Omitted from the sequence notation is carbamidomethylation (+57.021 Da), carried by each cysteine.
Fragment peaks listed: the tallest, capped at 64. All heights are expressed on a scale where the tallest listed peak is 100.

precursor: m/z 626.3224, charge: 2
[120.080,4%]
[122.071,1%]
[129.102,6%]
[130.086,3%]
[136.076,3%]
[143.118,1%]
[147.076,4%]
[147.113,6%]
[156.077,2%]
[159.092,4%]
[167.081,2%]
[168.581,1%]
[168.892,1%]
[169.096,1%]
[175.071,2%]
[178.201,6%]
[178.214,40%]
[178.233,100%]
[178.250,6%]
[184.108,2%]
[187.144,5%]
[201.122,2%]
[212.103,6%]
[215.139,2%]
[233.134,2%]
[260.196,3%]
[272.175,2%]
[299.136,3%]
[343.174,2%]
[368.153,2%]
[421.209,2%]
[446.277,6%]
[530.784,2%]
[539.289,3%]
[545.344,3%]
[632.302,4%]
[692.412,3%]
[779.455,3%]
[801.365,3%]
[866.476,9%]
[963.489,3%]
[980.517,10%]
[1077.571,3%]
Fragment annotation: 147.113 = y1, 260.196 = y2, 446.277 = y3, 545.344 = y4, 692.412 = y5, 866.476 = y7, 980.517 = y8, 1077.571 = y9, 539.289 = y9^2+, 175.071 = b2, 129.102 = y1-18, 130.086 = y1-17, 963.489 = y8-17, 368.153 = b4-18, 147.076 = a2, 299.136 = int SPN, 421.209 = int SSFV, 632.302 = int PNSSFV, 120.080 = imm. F, 159.092 = imm. W
Proposed peptides:
1) SSPNSSFVWIK | 99%
Molecular formula: C58H86N14O17
Theoretical neutral mass: 1250.6295 Da
Matched intensity: 30%
Bonds covered: 8 of 10
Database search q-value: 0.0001
Order taken from the database: none

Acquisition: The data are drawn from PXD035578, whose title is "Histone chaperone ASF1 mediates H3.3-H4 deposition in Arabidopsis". Organism: Arabidopsis thaliana. Conditions of this sample: strain: Col-0; method: IP-MS, 140 min gradient, Orbitrap. Protein cleavage by trypsin. The data were collected using HCD fragmentation.